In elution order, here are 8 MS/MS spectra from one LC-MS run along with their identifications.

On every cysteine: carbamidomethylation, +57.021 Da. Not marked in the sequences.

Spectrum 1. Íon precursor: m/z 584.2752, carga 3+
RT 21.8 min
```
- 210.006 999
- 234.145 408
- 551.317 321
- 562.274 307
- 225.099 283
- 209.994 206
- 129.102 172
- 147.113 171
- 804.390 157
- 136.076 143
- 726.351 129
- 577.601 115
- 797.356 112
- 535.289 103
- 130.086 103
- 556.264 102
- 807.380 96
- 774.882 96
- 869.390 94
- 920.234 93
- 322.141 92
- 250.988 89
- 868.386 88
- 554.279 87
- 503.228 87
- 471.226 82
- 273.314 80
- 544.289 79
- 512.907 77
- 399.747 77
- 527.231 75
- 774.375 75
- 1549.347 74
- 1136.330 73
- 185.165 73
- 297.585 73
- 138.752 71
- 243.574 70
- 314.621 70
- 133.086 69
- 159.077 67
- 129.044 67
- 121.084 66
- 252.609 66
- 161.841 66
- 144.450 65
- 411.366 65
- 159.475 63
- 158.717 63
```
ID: HSAYIATHADM(+15.99)PGFSK with an M+2 precursor
Conf.: fairly confident
Backbone bonds with an ion: 7 of 15
Assigned peaks:
147.113  y(1)+
234.145  y(2)+
535.289  y(5)+
797.356  y(7)+
868.386  y(8)+
503.228  y(9)++
225.099  b(2)+
129.102  y(1)-H2O+
130.086  y(1)-NH3+
804.390  y(8)-CH4SO+
471.226  y(9)-CH4SO++
554.279  b(5)-H2O+
726.351  b(7)-H2O+
562.274  precursor-CH4SO+++
577.601  precursor-H2O+++
322.141  int. SAY
136.076  immonium Y
869.390  y(8)+ iso1

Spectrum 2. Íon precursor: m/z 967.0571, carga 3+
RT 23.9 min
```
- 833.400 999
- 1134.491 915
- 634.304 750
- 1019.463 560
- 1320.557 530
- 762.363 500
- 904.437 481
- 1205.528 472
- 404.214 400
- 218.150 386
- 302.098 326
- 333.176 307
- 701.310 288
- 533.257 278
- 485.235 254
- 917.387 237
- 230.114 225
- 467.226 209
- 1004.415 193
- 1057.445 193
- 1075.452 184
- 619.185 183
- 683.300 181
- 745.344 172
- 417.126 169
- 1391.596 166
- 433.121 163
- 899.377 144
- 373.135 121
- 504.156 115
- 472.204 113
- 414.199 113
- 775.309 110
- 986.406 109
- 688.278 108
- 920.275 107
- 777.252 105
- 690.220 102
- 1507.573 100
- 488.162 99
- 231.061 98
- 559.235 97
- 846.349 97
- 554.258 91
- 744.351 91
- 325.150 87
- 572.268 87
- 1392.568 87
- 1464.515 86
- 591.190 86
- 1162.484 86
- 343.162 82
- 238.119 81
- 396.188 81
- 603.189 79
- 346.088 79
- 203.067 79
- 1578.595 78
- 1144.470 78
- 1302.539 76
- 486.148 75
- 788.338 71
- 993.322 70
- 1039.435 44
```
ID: AASPSASESESASDDDADADDAAQTEADAK with an M+1 precursor
Conf.: confident
Backbone bonds with an ion: 23 of 29
Assigned peaks:
218.150  y(2)+
333.176  y(3)+
404.214  y(4)+
533.257  y(5)+
634.304  y(6)+
762.363  y(7)+
833.400  y(8)+
904.437  y(9)+
1019.463  y(10)+
1134.491  y(11)+
1205.528  y(12)+
1320.557  y(13)+
1391.596  y(14)+
230.114  b(3)+
414.199  b(5)+
485.235  b(6)+
572.268  b(7)+
701.310  b(8)+
788.338  b(9)+
917.387  b(10)+
1004.415  b(11)+
1075.452  b(12)+
1162.484  b(13)+
1507.573  b(16)+
1578.595  b(17)+
744.351  y(7)-H2O+
559.235  y(11)-NH3++
1302.539  y(13)-H2O+
396.188  b(5)-H2O+
467.226  b(6)-H2O+
554.258  b(7)-H2O+
683.300  b(8)-H2O+
899.377  b(10)-H2O+
986.406  b(11)-H2O+
1057.445  b(12)-H2O+
1144.470  b(13)-H2O+
203.067  int. SD
231.061  int. DD
302.098  int. DDA
343.162  int. ASPS
346.088  int. DDD
373.135  int. DADA
417.126  int. DDDA
433.121  int. SDDD
472.204  int. PSASE

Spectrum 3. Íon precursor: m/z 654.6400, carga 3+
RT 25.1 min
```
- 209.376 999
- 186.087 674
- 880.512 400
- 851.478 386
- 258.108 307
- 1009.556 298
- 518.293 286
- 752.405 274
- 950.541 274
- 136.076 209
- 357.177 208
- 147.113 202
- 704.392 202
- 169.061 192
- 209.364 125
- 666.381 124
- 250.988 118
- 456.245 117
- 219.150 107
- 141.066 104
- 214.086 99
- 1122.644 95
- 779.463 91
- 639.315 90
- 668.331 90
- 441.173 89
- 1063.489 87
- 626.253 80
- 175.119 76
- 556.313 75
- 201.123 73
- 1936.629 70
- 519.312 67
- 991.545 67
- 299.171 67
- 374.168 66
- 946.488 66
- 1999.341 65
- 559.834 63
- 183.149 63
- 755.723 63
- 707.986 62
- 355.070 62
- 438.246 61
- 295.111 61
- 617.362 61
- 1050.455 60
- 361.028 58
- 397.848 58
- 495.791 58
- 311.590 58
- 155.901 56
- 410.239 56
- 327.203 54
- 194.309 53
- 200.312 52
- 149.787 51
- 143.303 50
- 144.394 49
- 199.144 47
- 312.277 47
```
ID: ANPNDNPYENQSVSGQVK with an M+1 precursor
Conf.: fairly confident
Backbone bonds with an ion: 7 of 17
Assigned peaks:
147.113  y(1)+
518.293  y(5)+
617.362  y(6)+
704.392  y(7)+
946.488  y(9)+
668.331  y(12)++
186.087  b(2)+
626.253  b(6)+
169.061  b(2)-NH3+
441.173  int. NPND
136.076  immonium Y

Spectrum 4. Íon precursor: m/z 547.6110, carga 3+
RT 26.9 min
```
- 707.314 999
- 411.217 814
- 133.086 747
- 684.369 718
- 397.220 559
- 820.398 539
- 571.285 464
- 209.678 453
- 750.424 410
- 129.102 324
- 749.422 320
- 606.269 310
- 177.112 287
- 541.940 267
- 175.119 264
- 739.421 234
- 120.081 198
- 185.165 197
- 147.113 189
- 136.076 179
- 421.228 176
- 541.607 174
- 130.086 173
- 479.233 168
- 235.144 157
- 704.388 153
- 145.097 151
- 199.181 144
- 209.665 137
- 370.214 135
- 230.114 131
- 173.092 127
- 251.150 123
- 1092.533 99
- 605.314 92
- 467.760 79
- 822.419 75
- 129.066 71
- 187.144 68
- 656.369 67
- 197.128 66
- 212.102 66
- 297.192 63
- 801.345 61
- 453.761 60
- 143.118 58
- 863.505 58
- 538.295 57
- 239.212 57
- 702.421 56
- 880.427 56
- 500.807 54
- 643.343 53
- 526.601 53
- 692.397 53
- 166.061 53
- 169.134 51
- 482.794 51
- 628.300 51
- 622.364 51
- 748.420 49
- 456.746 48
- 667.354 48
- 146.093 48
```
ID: GREVELHLTGNMER
Conf.: fairly confident
Backbone bonds with an ion: 6 of 13
Assigned peaks:
175.119  y(1)+
606.269  y(5)+
707.314  y(6)+
820.398  y(7)+
479.233  y(8)++
571.285  b(5)+
684.369  b(6)+
411.217  b(7)++
467.760  b(8)++
656.369  a(6)+
541.607  precursor-H2O+++
541.940  precursor-NH3+++

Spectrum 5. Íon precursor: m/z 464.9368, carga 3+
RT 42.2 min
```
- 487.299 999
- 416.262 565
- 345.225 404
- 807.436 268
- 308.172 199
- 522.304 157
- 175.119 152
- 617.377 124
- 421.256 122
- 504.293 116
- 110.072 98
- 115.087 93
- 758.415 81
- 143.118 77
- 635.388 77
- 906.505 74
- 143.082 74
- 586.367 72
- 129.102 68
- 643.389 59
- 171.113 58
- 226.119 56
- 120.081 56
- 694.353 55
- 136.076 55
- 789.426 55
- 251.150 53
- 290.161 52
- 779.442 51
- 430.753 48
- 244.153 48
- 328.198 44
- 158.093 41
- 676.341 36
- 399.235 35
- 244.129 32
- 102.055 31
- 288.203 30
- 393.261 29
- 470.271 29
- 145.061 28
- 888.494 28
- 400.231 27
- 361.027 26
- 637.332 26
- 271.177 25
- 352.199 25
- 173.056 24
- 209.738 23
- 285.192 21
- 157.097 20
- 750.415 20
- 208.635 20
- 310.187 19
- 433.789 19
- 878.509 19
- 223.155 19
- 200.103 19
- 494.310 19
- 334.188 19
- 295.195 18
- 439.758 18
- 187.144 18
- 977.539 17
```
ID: GIHLTIN(+0.98)GVAAGLR
Conf.: confident
Backbone bonds with an ion: 12 of 13
Assigned peaks:
175.119  y(1)+
288.203  y(2)+
345.225  y(3)+
416.262  y(4)+
208.635  y(4)++
487.299  y(5)+
244.153  y(5)++
586.367  y(6)+
643.389  y(7)+
758.415  y(8)+
171.113  b(2)+
308.172  b(3)+
421.256  b(4)+
522.304  b(5)+
635.388  b(6)+
750.415  b(7)+
807.436  b(8)+
906.505  b(9)+
977.539  b(10)+
158.093  y(1)-NH3+
271.177  y(2)-NH3+
328.198  y(3)-NH3+
399.235  y(4)-NH3+
470.271  y(5)-NH3+
290.161  b(3)-H2O+
504.293  b(5)-H2O+
617.377  b(6)-H2O+
789.426  b(8)-H2O+
888.494  b(9)-H2O+
143.118  a(2)+
393.261  a(4)+
494.310  a(5)+
779.442  a(8)+
878.509  a(9)+
115.087  int. AA-CO
129.102  int. GV-CO
143.082  int. AA
145.061  int. N(+0.98)G-CO
157.097  int. GV
173.056  int. N(+0.98)G
200.103  int. AAG
223.155  int. IH-CO
251.150  int. IH
334.188  int. HLT-H2O
352.199  int. HLT
110.072  immonium H

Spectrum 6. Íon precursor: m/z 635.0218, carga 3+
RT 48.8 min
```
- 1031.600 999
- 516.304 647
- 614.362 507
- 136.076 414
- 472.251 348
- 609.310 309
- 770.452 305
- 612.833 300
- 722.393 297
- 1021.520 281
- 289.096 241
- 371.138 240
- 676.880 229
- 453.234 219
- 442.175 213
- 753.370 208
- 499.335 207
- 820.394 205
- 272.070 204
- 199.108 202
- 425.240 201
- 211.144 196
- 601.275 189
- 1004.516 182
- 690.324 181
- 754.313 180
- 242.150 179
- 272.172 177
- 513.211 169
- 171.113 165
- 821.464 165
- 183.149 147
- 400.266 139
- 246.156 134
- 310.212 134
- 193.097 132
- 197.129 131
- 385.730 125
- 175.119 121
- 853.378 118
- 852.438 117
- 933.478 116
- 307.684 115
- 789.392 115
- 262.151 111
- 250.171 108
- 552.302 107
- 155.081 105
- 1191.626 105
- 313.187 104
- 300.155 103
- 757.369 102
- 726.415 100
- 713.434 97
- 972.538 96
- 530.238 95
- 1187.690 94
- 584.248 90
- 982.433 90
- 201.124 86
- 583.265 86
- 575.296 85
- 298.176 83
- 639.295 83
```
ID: QCVAAALGVPLVLHPEAR with an M+2 precursor
Conf.: confident
Backbone bonds with an ion: 11 of 17
Assigned peaks:
175.119  y(1)+
246.156  y(2)+
472.251  y(4)+
609.310  y(5)+
722.393  y(6)+
821.464  y(7)+
1031.600  y(9)+
516.304  y(9)++
1187.690  y(11)+
289.096  b(2)+
530.238  b(5)+
601.275  b(6)+
272.070  b(2)-NH3+
371.138  b(3)-NH3+
442.175  b(4)-NH3+
513.211  b(5)-NH3+
583.265  b(6)-H2O+
584.248  b(6)-NH3+
753.370  b(8)-H2O+
852.438  b(9)-H2O+
171.113  int. VA
183.149  int. PL-CO
197.129  int. VP
211.144  int. PL
242.150  int. VAA
310.212  int. VPL
313.187  int. VAAA

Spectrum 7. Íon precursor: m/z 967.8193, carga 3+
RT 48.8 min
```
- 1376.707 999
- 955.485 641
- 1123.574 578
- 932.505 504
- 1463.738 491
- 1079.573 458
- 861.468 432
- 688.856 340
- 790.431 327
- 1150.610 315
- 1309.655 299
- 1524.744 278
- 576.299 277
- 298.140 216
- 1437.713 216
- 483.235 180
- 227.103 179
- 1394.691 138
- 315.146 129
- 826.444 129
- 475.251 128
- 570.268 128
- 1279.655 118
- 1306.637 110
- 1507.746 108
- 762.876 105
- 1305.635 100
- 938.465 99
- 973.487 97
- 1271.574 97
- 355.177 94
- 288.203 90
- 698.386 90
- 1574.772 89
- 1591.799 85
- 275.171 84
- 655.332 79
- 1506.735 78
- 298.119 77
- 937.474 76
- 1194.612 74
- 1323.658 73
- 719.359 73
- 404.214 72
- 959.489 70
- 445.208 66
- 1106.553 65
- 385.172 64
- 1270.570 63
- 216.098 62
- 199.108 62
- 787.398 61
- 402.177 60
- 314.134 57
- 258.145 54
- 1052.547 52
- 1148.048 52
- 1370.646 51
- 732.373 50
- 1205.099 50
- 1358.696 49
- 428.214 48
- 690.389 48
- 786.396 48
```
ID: AKLEQQGAEPAWQSPEAFAATITAEQK with an M+1 precursor
Conf.: confident
Backbone bonds with an ion: 18 of 26
Assigned peaks:
275.171  y(2)+
404.214  y(3)+
475.251  y(4)+
576.299  y(5)+
790.431  y(7)+
861.468  y(8)+
932.505  y(9)+
1079.573  y(10)+
1150.610  y(11)+
1279.655  y(12)+
1376.707  y(13)+
688.856  y(13)++
1463.738  y(14)+
732.373  y(14)++
1591.799  y(15)+
973.487  y(18)++
698.386  b(6)+
826.444  b(8)+
955.485  b(9)+
1052.547  b(10)+
1123.574  b(11)+
1309.655  b(12)+
655.332  b(12)++
1437.713  b(13)+
719.359  b(13)++
1524.744  b(14)+
762.876  b(14)++
258.145  y(2)-NH3+
1358.696  y(13)-H2O+
1574.772  y(15)-NH3+
787.398  y(15)-H2O++
937.474  b(9)-H2O+
938.465  b(9)-NH3+
1506.735  b(14)-H2O+
1205.099  b(23)-NH3++
199.108  int. EP-CO
216.098  int. QS
227.103  int. EP
298.140  int. AEP
314.134  int. SPE
315.146  int. WQ
355.177  int. PAW
385.172  int. SPEA
402.177  int. WQS
445.208  int. PEAF
483.235  int. PAWQ
570.268  int. PAWQS
1507.746  b(14)-H2O+ iso1

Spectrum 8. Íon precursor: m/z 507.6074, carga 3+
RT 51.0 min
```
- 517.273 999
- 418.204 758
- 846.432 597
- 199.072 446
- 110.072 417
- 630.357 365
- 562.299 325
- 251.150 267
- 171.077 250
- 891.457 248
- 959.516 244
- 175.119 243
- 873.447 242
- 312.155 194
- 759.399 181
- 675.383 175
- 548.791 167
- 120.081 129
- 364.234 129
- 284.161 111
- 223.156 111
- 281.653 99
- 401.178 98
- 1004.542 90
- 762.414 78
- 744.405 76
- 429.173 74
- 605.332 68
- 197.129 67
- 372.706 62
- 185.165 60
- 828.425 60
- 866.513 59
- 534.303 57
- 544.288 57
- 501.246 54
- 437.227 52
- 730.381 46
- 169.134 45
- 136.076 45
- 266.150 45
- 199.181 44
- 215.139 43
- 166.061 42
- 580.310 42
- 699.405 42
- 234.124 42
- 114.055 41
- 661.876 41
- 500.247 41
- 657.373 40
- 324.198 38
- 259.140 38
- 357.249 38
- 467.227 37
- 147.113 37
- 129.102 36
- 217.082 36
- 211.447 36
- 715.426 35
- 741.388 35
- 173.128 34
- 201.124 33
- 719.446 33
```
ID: (+26.02)-DGLLHISEIVNER
Conf.: fairly confident
Backbone bonds with an ion: 10 of 12
Assigned peaks:
175.119  y(1)+
418.204  y(3)+
517.273  y(4)+
259.140  y(4)++
630.357  y(5)+
759.399  y(6)+
846.432  y(7)+
959.516  y(8)+
548.791  y(9)++
605.332  y(10)++
661.876  y(11)++
199.072  b(2)+
312.155  b(3)+
562.299  b(5)+
281.653  b(5)++
675.383  b(6)+
762.414  b(7)+
891.457  b(8)+
1004.542  b(9)+
401.178  y(3)-NH3+
500.247  y(4)-NH3+
741.388  y(6)-H2O+
828.425  y(7)-H2O+
544.288  b(5)-H2O+
657.373  b(6)-H2O+
744.405  b(7)-H2O+
372.706  b(7)-H2O++
873.447  b(8)-H2O+
437.227  b(8)-H2O++
114.055  a(1)+
171.077  a(2)+
284.161  a(3)+
534.303  a(5)+
173.128  int. IS-CO
201.124  int. IS
217.082  int. SE
223.156  int. LH-CO
251.150  int. LH
364.234  int. LLH
467.227  int. HISE
110.072  immonium H

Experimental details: Source species: Cupriavidus necator H16. Experimental condition: strain: H16 (DSM 428); genome: GCA_000009285.2; material: whole cells; setting: chemostat steady state; medium: minimal medium, ammonium limitation (fructose carbon source); dilution rate: 0.25 per hour. Proteolytic enzyme: trypsin. Which instrument and fragmentation? Q Exactive HF and HCD.